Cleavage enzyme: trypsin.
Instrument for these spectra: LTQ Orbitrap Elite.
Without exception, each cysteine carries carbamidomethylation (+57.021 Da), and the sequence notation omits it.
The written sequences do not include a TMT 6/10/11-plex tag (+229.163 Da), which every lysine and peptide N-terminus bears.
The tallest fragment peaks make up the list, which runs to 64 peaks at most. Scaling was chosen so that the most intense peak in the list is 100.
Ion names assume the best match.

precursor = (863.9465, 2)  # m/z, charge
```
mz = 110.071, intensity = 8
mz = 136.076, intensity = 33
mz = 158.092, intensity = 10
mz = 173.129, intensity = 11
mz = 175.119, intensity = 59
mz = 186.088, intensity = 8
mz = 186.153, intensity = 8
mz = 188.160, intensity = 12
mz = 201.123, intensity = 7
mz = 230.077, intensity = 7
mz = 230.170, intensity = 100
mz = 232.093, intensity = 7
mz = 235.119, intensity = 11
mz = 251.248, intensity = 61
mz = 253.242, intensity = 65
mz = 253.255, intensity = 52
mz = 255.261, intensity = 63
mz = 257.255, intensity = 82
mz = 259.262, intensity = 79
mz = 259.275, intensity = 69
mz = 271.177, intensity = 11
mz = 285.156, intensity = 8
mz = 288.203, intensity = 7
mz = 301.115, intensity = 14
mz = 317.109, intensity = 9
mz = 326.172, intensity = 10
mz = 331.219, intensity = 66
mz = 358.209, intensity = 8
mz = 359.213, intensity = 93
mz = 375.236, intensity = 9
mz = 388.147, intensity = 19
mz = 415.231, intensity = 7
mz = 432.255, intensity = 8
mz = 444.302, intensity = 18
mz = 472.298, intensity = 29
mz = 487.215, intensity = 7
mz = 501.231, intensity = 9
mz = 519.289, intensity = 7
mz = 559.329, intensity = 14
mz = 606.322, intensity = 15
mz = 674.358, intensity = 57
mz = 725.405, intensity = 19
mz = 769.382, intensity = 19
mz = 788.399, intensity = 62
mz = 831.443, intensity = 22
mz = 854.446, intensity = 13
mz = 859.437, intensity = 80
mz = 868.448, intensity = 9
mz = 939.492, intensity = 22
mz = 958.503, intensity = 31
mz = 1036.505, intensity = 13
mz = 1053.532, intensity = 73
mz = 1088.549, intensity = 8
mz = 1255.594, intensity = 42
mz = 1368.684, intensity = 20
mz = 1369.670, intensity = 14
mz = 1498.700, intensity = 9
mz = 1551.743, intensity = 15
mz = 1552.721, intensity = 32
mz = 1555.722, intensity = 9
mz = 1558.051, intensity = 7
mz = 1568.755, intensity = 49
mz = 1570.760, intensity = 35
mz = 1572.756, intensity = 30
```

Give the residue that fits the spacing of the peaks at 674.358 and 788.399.
For a gap of 114.041, the match is asparagine (N), with residue mass 114.043.

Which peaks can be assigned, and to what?
* 136.076 = Y immonium
* 158.092 = y1-NH3
* 173.129 = internal-IS-CO
* 175.119 = y1
* 186.088 = internal-NA
* 201.123 = internal-IS
* 230.077 = internal-DN
* 230.170 = whole tag
* 232.093 = internal-SSG
* 271.177 = y2-NH3
* 285.156 = internal-NAV
* 288.203 = y2
* 301.115 = internal-DNA
* 317.109 = internal-SDN
* 331.219 = a1
* 358.209 = y3-NH3
* 359.213 = b1
* 375.236 = y3
* 388.147 = internal-SDNA
* 415.231 = y4-NH3
* 432.255 = y4
* 444.302 = a2
* 472.298 = b2
* 519.289 = y5
* 559.329 = b3
* 606.322 = y6
* 674.358 = b4
* 769.382 = y7
* 788.399 = b5
* 831.443 = a6
* 859.437 = b6
* 868.448 = y8
* 939.492 = y9
* 958.503 = b7
* 1036.505 = y10-NH3
* 1053.532 = y10
* 1255.594 = y12
* 1368.684 = y13

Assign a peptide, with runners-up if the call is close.
  EISDNAVYSSGSIR: confident

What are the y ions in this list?
y1, y2, y3, y4, y5, y6, y7, y8, y9, y10, y12 and y13.

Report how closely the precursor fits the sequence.
The calculated m/z is 863.9441, so the error is +2.8 ppm.

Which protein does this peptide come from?
Uncharacterized protein (MGAL_10B092203B, A0A8B6FEC8), residues 1399 to 1412.